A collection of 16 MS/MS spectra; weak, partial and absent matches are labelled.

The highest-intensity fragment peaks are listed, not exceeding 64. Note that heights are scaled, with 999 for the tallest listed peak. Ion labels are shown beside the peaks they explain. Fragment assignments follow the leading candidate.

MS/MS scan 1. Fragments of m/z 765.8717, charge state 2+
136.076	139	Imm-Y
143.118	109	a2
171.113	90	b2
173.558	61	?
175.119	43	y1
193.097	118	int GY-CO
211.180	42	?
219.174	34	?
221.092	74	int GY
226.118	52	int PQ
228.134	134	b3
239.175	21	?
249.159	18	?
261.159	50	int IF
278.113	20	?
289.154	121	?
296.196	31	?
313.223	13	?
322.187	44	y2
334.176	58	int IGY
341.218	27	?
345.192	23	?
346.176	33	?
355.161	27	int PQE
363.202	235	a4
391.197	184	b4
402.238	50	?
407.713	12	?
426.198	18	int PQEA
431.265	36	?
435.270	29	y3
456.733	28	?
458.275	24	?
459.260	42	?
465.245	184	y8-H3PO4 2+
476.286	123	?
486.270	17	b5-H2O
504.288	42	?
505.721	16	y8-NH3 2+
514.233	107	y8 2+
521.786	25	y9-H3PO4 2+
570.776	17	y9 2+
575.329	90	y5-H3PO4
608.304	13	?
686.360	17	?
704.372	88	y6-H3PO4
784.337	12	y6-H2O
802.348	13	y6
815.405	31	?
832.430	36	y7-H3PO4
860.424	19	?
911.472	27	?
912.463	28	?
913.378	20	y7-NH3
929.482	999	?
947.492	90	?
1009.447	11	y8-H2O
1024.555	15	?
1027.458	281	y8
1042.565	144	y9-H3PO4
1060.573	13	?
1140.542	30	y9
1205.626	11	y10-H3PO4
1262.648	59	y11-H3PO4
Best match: GIGYLPQEAS[+79.9663]IFR 0.50 / GIGYLPQES[+79.9663]AIFR 0.50
The peaks leave doubt about the order of one residue pair.

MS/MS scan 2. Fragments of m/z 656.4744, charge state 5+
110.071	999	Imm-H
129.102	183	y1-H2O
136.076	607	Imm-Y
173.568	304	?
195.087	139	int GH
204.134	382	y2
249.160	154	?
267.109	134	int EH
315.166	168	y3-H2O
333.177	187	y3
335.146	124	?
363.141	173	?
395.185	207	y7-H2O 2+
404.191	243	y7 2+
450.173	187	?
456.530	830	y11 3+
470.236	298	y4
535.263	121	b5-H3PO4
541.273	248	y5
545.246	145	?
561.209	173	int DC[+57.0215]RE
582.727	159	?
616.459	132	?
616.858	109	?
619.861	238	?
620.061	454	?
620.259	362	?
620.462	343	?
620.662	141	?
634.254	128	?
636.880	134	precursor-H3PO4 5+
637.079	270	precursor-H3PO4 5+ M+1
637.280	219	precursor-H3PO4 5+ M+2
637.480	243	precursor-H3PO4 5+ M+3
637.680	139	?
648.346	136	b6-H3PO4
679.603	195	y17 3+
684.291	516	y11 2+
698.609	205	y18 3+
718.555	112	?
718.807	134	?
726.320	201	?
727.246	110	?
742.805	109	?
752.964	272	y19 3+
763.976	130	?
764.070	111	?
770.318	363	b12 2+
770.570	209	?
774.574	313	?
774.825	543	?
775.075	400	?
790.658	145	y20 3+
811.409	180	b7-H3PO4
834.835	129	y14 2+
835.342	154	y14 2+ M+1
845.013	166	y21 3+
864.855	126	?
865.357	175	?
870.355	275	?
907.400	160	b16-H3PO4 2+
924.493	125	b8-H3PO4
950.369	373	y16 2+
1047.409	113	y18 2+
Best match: LTNHS[+79.9663]LYLYGHC[+57.0215]AEGDC[+57.0215]REDEHAHEGK 0.75 / LT[+79.9663]NHSLYLYGHC[+57.0215]AEGDC[+57.0215]REDEHAHEGK 0.20
The site of the modification is ambiguous.

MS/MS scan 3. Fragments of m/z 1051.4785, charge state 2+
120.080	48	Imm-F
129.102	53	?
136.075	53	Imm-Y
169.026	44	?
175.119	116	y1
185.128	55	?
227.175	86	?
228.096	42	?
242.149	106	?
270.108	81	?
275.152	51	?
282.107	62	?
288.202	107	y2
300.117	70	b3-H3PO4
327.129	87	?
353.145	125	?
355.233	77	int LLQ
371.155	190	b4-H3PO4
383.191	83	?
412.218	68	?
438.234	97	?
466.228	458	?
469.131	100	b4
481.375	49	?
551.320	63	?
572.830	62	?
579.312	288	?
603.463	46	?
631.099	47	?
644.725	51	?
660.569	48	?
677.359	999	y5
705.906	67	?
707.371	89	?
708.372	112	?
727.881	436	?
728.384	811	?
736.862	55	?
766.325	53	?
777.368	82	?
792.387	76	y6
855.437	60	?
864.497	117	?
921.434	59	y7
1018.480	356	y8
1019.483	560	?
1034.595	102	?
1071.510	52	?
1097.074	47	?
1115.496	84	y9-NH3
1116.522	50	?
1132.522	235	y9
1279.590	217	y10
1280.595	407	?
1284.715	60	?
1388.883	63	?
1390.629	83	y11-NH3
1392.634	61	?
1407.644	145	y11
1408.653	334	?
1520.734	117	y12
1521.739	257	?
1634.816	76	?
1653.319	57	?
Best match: TS[+79.9663]EALLQFNPEDPYEIR 0.60 / T[+79.9663]SEALLQFNPEDPYEIR 0.35
The site of the modification is ambiguous.

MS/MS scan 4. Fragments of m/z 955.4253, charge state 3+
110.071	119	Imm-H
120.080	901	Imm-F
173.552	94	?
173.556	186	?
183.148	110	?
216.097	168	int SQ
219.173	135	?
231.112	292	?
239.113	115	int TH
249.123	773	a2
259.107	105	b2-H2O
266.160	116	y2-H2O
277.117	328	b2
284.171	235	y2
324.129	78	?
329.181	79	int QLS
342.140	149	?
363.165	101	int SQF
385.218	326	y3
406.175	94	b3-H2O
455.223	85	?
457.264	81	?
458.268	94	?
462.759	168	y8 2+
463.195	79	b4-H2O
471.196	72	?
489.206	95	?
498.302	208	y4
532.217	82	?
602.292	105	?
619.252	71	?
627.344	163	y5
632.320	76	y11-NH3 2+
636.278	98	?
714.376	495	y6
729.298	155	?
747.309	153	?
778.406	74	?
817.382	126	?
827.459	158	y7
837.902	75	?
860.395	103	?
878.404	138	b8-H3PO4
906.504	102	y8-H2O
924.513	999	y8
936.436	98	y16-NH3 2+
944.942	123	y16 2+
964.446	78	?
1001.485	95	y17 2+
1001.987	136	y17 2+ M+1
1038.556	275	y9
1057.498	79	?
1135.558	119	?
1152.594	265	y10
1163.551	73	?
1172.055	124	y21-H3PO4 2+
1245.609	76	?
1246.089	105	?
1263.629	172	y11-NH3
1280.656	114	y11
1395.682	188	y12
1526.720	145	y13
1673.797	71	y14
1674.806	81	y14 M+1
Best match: EFFGSS[+79.9663]QLSQFMDQNNPLSEITHK 0.50 / EFFGS[+79.9663]SQLSQFMDQNNPLSEITHK 0.50
The site of the modification is ambiguous.

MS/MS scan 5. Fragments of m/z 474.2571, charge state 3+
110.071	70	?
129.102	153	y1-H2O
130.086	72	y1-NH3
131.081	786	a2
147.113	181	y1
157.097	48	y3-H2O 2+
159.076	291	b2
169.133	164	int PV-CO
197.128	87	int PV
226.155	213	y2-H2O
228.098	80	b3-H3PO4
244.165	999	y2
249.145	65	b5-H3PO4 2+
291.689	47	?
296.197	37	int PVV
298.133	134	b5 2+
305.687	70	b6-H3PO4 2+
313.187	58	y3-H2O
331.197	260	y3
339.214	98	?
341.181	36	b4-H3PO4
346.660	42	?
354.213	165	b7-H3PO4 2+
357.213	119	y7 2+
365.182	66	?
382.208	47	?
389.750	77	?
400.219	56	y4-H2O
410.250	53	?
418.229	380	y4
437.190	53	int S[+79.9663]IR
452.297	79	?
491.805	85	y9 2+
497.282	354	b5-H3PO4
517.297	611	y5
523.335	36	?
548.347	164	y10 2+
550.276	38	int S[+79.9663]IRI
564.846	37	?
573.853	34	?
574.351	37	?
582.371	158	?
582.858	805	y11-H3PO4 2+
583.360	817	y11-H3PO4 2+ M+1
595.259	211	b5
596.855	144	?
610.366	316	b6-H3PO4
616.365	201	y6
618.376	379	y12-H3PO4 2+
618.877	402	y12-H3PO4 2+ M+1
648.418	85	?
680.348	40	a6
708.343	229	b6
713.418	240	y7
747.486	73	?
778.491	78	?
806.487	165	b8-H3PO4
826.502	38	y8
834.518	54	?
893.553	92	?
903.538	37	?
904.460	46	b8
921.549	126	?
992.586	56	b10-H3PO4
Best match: SAS[+79.9663]IRIPVVSSPK 0.99

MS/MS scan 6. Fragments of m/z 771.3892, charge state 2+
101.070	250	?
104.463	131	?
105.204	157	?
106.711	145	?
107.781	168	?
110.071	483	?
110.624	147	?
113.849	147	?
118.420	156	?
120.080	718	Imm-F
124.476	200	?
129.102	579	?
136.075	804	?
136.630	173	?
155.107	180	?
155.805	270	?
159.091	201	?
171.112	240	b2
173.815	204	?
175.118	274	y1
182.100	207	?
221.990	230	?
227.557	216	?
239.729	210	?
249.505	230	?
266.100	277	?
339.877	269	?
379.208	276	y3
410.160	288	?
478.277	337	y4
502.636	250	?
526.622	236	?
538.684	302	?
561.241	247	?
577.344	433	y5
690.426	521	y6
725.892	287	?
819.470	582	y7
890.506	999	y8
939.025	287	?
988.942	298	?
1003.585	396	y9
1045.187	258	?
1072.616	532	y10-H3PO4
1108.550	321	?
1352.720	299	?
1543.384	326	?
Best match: LGSNS[+79.9663]LAELVVFGR 0.90 / LGS[+79.9663]NSLAELVVFGR 0.10
The site of the modification is ambiguous.

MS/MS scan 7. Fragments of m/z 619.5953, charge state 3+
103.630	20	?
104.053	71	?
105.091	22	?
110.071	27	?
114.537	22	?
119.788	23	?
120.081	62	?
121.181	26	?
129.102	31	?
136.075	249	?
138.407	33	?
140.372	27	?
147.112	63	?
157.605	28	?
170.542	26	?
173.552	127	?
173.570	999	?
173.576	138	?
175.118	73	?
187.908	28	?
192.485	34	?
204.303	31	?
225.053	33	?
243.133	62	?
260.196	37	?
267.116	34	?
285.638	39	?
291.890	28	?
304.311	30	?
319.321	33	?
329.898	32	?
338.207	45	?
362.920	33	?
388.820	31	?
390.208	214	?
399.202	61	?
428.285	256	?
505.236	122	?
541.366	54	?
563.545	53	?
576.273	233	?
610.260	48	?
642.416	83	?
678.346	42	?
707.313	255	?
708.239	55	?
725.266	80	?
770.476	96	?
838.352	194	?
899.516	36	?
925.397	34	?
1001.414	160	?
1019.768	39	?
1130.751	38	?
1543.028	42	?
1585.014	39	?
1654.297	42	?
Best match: unknown

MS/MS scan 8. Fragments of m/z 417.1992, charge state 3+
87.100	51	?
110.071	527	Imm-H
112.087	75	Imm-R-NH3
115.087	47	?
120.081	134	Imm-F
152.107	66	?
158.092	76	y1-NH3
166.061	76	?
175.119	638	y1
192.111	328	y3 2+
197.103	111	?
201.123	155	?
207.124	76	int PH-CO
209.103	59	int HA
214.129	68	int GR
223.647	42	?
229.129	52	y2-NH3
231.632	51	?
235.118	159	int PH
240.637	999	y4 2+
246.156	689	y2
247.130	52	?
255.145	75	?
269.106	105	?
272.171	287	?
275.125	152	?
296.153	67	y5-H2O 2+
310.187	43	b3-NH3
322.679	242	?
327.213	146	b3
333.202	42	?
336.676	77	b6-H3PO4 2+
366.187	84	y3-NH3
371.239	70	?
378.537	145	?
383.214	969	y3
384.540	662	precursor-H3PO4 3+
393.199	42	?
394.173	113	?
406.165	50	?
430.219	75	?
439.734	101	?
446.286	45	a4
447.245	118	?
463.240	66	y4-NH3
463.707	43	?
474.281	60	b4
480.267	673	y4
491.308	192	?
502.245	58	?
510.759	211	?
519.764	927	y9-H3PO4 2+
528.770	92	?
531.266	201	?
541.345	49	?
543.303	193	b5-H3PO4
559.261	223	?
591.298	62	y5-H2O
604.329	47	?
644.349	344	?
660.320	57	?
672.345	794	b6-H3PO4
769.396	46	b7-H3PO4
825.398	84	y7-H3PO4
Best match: IGRFS[+79.9663]EPHAR 0.99

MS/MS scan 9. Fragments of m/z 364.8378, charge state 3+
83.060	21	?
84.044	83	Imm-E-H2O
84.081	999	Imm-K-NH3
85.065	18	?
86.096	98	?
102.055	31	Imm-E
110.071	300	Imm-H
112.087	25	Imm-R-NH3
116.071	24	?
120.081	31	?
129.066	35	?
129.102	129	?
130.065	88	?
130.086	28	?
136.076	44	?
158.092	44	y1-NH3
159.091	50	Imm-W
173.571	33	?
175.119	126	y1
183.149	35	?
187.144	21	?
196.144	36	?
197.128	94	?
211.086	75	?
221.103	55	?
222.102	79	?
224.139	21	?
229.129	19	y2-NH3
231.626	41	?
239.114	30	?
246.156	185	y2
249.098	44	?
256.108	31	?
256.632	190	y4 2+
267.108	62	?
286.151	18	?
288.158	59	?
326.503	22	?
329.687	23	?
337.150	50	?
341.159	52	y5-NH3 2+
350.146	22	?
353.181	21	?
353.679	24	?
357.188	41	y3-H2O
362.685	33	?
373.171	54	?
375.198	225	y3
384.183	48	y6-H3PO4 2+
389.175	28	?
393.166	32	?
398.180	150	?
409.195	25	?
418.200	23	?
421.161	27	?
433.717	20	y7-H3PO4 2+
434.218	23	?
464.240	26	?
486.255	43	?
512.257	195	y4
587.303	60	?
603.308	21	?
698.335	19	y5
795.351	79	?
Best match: KVS[+79.9663]WHEAR 0.99

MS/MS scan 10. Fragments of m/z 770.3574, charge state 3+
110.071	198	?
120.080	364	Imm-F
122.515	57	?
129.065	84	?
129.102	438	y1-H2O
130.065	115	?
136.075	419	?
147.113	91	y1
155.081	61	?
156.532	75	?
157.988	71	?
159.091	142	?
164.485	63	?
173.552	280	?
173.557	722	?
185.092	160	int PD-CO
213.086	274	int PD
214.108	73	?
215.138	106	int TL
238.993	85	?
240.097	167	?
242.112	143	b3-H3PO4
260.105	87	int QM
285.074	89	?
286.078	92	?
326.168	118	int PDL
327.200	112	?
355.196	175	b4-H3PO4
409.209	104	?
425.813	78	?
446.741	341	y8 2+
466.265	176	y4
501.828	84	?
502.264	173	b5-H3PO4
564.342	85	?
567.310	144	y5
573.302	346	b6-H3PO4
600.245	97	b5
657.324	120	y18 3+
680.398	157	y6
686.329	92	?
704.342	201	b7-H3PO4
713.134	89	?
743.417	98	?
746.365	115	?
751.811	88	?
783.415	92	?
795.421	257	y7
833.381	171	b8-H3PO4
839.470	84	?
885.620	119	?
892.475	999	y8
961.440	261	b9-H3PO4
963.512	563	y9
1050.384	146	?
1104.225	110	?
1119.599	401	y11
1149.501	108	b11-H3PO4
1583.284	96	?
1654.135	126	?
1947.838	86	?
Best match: T[+79.9663]GTLFAMEQMGVAPDLTTFAK 0.55 / TGT[+79.9663]LFAMEQMGVAPDLTTFAK 0.45
The site of the modification is ambiguous.

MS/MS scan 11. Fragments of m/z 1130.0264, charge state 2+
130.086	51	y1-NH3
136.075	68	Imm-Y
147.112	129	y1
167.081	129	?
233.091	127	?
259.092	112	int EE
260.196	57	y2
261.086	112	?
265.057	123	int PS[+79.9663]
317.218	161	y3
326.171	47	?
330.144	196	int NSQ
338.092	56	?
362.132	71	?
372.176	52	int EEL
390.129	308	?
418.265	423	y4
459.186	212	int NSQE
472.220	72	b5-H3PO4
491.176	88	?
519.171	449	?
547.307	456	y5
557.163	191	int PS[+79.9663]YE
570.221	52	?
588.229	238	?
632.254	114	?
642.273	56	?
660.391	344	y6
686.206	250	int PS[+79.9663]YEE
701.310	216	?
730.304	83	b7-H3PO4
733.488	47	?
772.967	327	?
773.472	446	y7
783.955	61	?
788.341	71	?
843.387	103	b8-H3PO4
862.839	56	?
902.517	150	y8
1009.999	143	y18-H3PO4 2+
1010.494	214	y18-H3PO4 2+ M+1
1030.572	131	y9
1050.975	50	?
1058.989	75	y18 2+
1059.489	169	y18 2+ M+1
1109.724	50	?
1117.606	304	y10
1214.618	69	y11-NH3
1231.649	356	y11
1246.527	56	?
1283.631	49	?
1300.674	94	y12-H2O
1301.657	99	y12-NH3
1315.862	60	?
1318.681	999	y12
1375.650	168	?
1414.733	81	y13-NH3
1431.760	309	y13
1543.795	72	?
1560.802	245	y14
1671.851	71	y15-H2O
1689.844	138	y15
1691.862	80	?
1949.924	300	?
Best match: AAPS[+79.9663]YEELSNSQELLETGIK 0.99

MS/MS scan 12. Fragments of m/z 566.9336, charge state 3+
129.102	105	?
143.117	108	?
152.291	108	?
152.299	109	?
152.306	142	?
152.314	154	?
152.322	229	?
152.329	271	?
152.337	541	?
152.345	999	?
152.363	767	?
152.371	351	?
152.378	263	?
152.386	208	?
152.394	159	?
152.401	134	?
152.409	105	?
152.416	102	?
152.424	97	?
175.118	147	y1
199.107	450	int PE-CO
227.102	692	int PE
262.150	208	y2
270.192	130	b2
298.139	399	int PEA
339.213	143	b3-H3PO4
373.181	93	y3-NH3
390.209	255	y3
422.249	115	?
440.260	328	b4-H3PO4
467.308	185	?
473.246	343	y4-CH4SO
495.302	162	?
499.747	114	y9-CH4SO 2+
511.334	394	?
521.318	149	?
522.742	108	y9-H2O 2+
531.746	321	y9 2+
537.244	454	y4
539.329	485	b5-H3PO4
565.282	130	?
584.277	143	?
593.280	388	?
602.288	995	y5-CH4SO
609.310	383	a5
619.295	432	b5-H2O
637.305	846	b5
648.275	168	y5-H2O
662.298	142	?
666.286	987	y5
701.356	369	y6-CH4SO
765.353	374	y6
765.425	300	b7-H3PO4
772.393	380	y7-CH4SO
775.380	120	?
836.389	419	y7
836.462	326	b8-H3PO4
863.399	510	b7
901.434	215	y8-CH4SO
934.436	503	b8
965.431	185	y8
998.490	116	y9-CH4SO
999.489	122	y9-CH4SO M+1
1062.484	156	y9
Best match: RIS[+79.9663]TVPEAVEM[+15.9949]QSR 0.95

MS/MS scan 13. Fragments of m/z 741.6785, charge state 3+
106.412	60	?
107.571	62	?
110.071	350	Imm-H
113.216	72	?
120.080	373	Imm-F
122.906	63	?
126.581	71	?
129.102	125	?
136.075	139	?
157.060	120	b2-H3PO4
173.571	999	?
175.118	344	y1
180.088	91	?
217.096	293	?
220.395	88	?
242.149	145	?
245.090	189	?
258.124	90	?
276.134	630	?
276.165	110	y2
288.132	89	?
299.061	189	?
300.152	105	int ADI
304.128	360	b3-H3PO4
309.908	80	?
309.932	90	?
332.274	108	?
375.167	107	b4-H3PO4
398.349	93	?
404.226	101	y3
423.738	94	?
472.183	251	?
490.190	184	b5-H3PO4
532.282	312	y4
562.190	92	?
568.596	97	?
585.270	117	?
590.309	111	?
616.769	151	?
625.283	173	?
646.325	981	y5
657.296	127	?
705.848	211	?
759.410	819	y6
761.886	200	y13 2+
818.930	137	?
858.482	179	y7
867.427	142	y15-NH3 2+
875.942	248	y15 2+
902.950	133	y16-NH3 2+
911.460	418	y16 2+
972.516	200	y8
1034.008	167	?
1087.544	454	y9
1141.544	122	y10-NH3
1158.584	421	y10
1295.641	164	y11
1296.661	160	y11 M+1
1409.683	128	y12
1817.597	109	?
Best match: SS[+79.9663]FADILNHADNVINQQTR 0.50 / S[+79.9663]SFADILNHADNVINQQTR 0.45
The site of the modification is ambiguous.

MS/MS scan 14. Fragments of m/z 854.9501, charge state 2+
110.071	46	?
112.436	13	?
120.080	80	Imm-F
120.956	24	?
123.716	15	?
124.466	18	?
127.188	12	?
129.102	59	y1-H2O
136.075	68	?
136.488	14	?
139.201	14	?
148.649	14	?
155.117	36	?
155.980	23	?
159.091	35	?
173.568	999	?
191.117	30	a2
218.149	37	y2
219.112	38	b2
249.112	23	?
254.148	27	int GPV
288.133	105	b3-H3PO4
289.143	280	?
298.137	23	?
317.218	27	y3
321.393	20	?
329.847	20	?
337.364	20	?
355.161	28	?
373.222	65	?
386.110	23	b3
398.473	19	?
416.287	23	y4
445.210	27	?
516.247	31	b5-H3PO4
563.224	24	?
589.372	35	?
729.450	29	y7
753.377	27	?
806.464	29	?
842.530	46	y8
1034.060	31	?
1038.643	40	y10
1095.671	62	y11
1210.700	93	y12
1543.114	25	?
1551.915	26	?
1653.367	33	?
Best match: AFS[+79.9663]IDGPVLVDVVVAK 0.99

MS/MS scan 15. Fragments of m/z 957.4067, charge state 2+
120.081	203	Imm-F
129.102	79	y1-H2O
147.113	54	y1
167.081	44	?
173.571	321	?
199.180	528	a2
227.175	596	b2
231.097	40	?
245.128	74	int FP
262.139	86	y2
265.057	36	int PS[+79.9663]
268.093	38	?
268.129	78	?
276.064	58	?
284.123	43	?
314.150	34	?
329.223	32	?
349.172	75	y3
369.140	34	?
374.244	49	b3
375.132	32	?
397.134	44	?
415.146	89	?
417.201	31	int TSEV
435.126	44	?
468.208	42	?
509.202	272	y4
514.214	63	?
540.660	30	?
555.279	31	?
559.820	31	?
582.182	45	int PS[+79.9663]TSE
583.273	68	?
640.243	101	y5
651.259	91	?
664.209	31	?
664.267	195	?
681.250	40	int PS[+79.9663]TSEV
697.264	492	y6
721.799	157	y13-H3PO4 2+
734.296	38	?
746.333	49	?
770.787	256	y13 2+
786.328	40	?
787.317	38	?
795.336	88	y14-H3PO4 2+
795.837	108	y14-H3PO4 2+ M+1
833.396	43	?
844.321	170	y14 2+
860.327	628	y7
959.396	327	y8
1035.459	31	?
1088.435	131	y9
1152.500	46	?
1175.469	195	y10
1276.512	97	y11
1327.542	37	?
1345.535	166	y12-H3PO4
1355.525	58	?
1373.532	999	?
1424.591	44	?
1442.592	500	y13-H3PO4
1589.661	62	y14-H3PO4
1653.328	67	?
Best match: IIFPS[+79.9663]TSEVYGMC[+57.0215]SDK 0.98

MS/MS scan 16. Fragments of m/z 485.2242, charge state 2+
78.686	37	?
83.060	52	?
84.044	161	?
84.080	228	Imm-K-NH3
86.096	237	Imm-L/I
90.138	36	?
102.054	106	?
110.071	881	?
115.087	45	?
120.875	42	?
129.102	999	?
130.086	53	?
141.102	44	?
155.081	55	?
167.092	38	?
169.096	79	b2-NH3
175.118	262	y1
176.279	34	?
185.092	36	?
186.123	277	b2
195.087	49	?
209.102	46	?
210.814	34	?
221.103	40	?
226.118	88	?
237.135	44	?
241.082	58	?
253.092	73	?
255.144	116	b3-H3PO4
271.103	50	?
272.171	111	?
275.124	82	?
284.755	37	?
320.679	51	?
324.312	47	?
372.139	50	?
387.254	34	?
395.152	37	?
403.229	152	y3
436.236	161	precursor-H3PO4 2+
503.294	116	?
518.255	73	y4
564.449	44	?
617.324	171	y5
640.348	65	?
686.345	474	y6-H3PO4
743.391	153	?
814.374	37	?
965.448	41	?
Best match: GKS[+79.9663]VDIDR 0.99

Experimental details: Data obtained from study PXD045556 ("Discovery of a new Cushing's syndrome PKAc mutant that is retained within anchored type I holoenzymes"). Species listed for the study: Escherichia coli and Homo sapiens. This study characterises a Cushing's syndrome driver mutation in the PKA catalytic subunit (PKAc W196G). These runs measure autophosphorylation of wild-type and W196G PKAc proteins purified from E. coli, comparing tryptic digests of the two forms by quantitative mass spectrometry.